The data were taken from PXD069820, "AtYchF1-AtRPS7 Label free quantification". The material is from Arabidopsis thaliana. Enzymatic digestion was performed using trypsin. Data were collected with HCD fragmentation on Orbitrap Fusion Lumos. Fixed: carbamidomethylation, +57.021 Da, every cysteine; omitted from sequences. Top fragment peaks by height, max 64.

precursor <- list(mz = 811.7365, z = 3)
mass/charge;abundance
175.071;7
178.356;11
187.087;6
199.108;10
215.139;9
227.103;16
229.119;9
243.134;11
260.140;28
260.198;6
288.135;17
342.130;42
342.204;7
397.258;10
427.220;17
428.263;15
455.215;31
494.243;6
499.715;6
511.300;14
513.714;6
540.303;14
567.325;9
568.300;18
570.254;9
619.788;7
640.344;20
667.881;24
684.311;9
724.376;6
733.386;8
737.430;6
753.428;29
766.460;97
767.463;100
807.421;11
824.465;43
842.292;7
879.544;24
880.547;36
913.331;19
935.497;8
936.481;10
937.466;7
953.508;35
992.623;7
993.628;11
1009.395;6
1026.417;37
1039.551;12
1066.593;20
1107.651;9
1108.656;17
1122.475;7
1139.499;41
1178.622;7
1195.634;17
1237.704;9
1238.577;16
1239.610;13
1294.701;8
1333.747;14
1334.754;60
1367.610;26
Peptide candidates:
1. DSNDGSEHALLVELEALENHLK: 99%
Calculated monoisotopic mass: 2432.1819 Da | Intensity explained: 36% | Backbone bonds with an ion: 13 of 21 | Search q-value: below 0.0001 | Protein: Glutathione S-transferase DHAR1, mitochondrial (DHAR1, Q9FWR4) | Organism: Arabidopsis thaliana | Observed mass: 2432.188 Da
Assigned peaks: 260.198 y2; 397.258 y3; 511.300 y4; 640.344 y5; 753.428 y6; 824.465 y7; 953.508 y8; 1066.593 y9; 1195.634 y10; 1294.701 y11; 842.292 b8; 913.331 b9; 1026.417 b10; 513.714 b10²⁺; 1139.499 b11; 570.254 b11²⁺; 1238.577 b12; 619.788 b12²⁺; 1367.610 b13; 684.311 b13²⁺; 935.497 y8-H2O; 936.481 y8-NH3; 1009.395 b10-NH3; 1122.475 b11-NH3; 175.071 a2; 342.204 internal LVE
Apparently also in the isolation window: TWPEDILPLQPVGR (2+), giving 288.135 b2; 428.263 y4; 766.460 y7; 879.544 y8; 992.623 y9; 1107.651 y10; 1333.747 y12